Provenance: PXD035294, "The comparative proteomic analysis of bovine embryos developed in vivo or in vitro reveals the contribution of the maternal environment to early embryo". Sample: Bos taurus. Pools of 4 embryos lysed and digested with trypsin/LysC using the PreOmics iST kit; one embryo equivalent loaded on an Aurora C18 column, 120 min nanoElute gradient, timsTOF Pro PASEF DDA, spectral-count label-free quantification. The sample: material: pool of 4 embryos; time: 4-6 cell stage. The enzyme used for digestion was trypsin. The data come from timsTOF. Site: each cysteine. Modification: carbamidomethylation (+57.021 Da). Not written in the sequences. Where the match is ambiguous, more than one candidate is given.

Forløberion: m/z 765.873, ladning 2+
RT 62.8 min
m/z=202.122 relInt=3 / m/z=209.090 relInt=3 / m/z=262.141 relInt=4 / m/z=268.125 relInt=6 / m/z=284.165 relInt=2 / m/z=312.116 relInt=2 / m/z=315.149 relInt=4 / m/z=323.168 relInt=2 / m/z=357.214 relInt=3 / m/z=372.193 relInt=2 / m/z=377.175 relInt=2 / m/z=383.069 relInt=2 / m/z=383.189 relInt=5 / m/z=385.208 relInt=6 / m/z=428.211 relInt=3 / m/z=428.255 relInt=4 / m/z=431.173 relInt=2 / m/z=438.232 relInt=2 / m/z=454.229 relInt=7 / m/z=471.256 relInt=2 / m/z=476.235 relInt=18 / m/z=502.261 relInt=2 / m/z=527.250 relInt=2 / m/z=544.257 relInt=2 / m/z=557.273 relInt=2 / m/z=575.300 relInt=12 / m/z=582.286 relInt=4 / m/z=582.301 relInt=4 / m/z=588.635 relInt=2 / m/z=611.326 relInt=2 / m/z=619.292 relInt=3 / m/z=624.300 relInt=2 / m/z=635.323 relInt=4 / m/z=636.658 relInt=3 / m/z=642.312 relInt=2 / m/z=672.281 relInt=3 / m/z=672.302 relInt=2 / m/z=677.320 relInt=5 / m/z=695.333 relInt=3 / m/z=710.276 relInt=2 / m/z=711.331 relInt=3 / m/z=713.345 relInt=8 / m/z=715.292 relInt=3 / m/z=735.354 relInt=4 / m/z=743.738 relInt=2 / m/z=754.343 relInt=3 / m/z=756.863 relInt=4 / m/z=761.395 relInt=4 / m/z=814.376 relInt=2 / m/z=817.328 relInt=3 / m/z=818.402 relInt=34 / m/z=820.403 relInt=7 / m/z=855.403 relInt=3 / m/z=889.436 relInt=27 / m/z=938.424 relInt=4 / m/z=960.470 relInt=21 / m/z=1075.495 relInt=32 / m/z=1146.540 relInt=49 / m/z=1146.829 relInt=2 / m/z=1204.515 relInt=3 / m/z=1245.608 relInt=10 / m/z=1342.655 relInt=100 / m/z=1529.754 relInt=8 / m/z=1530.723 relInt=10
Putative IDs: {"TSPVADAAGWVDVDK": "99%"}
Modifications: none; Molecular formula: C67H103N17O24; Calculated mass: 1529.7362 Da; Bond coverage: 11 of 14; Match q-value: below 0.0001; Order not shown by the fragments: T1-S2, D12-V13, D14-K15
Ions assigned:
* 262.141 = y(2)
* 268.125 = b(3)-18
* 357.214 = a(4)
* 383.189 = internal PVAD
* 385.208 = b(4)
* 438.232 = b(5)-18
* 454.229 = internal PVADA
* 476.235 = y(4)
* 575.300 = y(5)
* 624.300 = b(7)-18
* 642.312 = b(7)
* 695.333 = b(8)-18
* 713.345 = b(8)
* 756.863 = prec-18^2+
* 761.395 = y(6)
* 818.402 = y(7)
* 889.436 = y(8)
* 938.424 = b(10)-18
* 960.470 = y(9)
* 1075.495 = y(10)
* 1146.540 = y(11)
* 1245.608 = y(12)
* 1342.655 = y(13)